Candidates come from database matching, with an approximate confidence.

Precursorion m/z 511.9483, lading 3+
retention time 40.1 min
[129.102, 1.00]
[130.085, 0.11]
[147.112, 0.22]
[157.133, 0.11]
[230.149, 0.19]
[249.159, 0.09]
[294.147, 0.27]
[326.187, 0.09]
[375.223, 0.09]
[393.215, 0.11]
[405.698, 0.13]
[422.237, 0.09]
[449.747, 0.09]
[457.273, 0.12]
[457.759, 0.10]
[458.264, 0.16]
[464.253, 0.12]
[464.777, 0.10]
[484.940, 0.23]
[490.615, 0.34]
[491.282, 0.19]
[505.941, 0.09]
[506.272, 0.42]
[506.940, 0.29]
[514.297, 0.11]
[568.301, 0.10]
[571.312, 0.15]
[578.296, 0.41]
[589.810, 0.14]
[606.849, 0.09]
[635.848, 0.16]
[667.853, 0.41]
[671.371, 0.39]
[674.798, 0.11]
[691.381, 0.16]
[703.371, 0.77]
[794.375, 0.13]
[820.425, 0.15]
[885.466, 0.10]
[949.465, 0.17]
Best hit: KAGVTKEEINAVM(+15.99)K
Chance of being right: 0.99
Modified residues: oxidation on M13
Chemical formula: C65H116N18O22S
Precursor mass error: -0.1 ppm
Matched intensity: 73%
Cleavages seen: 12 of 13
Protein match: Glyceraldehyde 3-phosphate dehydrogenase domain protein (CLOSTASPAR_02116, C0CYN9)
Species: [Clostridium] asparagiforme
Observed mass: 1532.823 Da
Ion assignments:
- y1-H2O, 129.102
- y1-NH3, 130.085
- y1, 147.112
- y2-CH4SO, 230.149
- y2, 294.147
- y3, 393.215
- b8++, 422.237
- b5, 457.273
- y4, 464.253
- prec-CH4SO+++, 490.615
- prec-H2O+++, 505.941
- prec-NH3+++, 506.272
- y5-CH4SO, 514.297
- b11++, 571.312
- y5, 578.296
- y10++, 589.810
- y12++, 667.853
- y13-CH4SO++, 671.371
- y6, 691.381
- y13++, 703.371
- y7, 820.425
- y8-CH4SO, 885.466
- y8, 949.465

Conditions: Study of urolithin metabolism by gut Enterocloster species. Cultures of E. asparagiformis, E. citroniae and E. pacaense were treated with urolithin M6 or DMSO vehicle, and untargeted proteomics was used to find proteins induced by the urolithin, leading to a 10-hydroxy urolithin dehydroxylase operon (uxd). Cleavage enzyme: trypsin. Data acquired on Orbitrap Fusion.